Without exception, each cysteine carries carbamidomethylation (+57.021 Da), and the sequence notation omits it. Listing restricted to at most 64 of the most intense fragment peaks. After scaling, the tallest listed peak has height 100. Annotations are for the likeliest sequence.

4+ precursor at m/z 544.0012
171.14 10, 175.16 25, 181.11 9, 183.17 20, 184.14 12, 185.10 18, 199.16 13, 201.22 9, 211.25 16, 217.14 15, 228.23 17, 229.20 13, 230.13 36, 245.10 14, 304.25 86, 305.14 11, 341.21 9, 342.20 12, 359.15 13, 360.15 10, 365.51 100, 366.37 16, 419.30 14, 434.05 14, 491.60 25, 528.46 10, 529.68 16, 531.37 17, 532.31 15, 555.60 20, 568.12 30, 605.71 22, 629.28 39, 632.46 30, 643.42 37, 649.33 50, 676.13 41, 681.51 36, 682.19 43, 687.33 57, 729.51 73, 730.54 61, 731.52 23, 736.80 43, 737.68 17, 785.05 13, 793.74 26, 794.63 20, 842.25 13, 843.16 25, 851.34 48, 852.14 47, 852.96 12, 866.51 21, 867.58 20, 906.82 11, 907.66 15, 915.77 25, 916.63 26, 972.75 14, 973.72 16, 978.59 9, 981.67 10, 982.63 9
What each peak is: y1 at 175.16 | y2 at 304.25 | y3 at 419.30 | y10^2 at 629.28 | y12^2 at 736.80 | y16^2 at 973.72 | b2 at 228.23 | b3 at 342.20 | b2-NH3 at 211.25 | y15^2 or b8 at 916.63
Peptide call: INNEDN(deam)SQFKDHPTLN(deam)ER (toss-up); else INN(deam)EDNSQFKDHPTLN(deam)ER (long shot); else IN(deam)NEDNSQFKDHPTLN(deam)ER (long shot); else INNEDNSQ(deam)FKDHPTLN(deam)ER (long shot)
From protein: Serine/threonine-protein kinase tousled-like 1 (TLK1, Q9UKI8)
Location: 438-455
Neutral mass: 2171.976 Da

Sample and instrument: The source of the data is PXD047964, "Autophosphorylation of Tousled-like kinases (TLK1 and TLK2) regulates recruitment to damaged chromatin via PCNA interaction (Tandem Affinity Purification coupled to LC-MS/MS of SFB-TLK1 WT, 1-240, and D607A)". Biological source: Homo sapiens. The sample: strain: HEK293T; material: cells; treatment: tandem affinity purification with SFB-TLK1 bait; extract: streptavidin and S-protein affinity purified complexes. Protein cleavage by trypsin. Analysis was carried out on Orbitrap Fusion Lumos. Expect fragment mass errors of up to 0.5 m/z.